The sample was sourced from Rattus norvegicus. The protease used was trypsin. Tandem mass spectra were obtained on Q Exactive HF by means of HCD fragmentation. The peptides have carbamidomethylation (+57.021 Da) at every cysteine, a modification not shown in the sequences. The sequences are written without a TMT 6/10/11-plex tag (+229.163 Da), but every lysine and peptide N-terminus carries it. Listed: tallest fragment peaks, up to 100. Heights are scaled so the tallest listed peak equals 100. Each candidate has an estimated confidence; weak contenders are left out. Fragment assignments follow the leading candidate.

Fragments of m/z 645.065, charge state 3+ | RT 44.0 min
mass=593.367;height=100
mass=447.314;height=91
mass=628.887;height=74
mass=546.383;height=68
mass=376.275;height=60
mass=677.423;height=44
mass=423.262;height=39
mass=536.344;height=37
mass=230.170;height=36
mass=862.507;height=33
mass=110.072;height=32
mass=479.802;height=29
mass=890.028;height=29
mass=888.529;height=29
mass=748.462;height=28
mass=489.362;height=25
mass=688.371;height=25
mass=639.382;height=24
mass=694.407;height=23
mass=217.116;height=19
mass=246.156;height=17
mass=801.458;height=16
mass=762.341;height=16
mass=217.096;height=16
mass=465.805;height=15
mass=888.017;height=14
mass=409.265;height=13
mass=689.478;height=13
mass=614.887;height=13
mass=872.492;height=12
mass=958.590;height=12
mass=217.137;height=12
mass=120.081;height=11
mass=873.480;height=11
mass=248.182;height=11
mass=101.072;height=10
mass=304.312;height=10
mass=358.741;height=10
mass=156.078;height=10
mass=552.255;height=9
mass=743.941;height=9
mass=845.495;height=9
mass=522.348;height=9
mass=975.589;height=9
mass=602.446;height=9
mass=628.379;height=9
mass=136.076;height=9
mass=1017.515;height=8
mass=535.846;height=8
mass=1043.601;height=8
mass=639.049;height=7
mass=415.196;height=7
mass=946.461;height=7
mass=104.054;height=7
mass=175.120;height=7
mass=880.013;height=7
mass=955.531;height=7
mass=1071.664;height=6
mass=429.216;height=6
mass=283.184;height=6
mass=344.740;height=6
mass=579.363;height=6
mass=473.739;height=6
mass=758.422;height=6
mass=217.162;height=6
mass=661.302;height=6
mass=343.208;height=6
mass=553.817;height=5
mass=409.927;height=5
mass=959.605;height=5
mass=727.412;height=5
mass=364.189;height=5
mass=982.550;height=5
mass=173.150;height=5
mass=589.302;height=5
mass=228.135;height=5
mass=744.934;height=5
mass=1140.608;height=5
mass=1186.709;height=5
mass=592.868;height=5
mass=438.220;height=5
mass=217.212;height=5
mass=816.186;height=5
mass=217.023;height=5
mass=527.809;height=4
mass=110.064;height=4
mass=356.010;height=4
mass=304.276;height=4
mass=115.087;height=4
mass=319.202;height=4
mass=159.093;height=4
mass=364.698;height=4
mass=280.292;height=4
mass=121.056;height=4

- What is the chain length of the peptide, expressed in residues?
  The peptide is 11 residues long.

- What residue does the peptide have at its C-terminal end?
  Lysine [K].

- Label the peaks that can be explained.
  y1 +K 376.275
y2 +A 447.314
y3 +V 546.383
y4 +M 677.423
y5 +A 748.462
y6 +N 862.507
y7 +L 975.589
b2++ +KE 358.741
b3++ +E 423.262
b4 +L 958.590
b4++ 479.802
b5++ +L 536.344
b6++ +N 593.367
b7++ +A 628.887
b8++ +M 694.407
b9++ +V 743.941
prec-NH3+++ 639.382
int LN 228.135
immonium M 104.054
whole tag 230.170

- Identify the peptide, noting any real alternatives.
  KEELLNAMVAK
Certainty: secure
Next best: none

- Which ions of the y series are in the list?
  y1, y2, y3, y4, y5, y6 and y7.

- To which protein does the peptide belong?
  Coronin-7 (Coro7, O35828), residues 890 to 900.